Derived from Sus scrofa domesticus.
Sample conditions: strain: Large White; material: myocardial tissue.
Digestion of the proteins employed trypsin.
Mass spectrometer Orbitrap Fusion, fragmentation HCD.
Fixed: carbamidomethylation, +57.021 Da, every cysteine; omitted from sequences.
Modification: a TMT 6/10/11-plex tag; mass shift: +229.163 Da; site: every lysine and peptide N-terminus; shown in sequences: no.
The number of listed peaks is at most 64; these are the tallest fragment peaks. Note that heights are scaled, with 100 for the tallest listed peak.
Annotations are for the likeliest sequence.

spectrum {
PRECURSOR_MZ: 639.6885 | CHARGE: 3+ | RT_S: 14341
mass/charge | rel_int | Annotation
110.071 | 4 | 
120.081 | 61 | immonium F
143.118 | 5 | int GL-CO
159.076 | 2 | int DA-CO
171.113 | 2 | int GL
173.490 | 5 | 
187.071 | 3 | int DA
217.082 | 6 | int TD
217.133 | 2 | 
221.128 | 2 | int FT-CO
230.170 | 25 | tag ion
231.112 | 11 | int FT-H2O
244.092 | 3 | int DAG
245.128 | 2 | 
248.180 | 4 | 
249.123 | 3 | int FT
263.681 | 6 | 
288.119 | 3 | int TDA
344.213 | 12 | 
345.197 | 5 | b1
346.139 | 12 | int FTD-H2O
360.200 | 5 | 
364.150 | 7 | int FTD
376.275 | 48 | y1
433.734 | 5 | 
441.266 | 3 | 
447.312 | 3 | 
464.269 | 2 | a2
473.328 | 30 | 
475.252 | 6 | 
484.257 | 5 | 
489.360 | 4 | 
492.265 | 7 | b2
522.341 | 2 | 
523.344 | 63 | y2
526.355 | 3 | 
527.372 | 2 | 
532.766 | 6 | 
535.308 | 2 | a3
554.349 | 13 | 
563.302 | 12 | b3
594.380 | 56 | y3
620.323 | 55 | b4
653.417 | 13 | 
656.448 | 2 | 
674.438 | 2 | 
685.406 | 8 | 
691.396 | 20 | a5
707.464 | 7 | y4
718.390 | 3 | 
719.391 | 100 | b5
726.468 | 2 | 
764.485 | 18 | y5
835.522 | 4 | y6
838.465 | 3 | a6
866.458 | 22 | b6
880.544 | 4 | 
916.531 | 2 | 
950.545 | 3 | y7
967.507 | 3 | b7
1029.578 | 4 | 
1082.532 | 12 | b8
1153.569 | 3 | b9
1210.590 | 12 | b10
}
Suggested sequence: DFAGVFTDAGLAFK
Chance of being right: 99%
Theoretical neutral mass: 1916.0449 Da; Mass error: -0.7 ppm; Matched intensity: 79%; Order not shown by the fragments: none